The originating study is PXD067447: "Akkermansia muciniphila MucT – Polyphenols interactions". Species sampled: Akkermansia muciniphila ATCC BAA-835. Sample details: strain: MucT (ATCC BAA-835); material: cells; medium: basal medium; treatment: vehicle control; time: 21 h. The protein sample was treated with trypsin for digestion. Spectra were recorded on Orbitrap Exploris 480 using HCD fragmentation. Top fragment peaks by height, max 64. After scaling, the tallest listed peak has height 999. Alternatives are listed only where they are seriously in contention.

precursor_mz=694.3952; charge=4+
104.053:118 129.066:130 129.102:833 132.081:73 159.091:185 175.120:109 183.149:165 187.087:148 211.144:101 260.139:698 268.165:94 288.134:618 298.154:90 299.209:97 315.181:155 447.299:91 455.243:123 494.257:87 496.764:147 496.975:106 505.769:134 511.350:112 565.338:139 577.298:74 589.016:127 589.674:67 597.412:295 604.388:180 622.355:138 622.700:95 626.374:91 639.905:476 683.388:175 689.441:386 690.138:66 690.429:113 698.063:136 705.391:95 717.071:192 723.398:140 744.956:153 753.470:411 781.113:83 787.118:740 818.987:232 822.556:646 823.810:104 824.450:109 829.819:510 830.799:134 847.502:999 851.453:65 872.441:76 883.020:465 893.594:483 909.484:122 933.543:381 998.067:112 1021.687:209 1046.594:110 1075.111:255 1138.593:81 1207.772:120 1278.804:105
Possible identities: {"TWKPLGPETAGMQVAWKAPKPVLLR": "almost certain, 99%"}
PTMs: none
Formula: C130H208N34O31S
Error: +1.9 ppm
Matched intensity: 82%
Neutral mass: 2773.552 Da
Order not fixed by the main ion series: T1-W2, P4-L5, P19-K20, P21-L24
Peak assignments: {"imm. M": 104.053, "internal AG": 129.066, "imm. W": 159.091, "y1": 175.120, "internal PL-CO": 183.149, "internal PL": 211.144, "a2": 260.139, "internal PLG": 268.165, "b2": 288.134, "y5++": 299.209, "internal WK": 315.181, "y8++": 447.299, "b8++": 455.243, "b9-H2O++": 496.764, "b9++": 505.769, "y9++": 511.350, "y15+++": 565.338, "y16+++": 589.016, "y5": 597.412, "y10++": 604.388, "y17+++": 622.700, "b5": 626.374, "y11++": 639.905, "b6": 683.388, "y12++": 689.441, "precursor-NH3++++": 690.138, "y19+++": 698.063, "y20+++": 717.071, "y13-NH3++": 744.956, "y13++": 753.470, "y22+++": 787.118, "y14++": 818.987, "y7": 822.556, "y23+++": 829.819, "y15++": 847.502, "y16++": 883.020, "y8": 893.594, "b8": 909.484, "y17++": 933.543, "y18++": 998.067, "y9": 1021.687, "y19++": 1046.594, "y20++": 1075.111, "b11": 1138.593, "y10": 1207.772, "y11": 1278.804}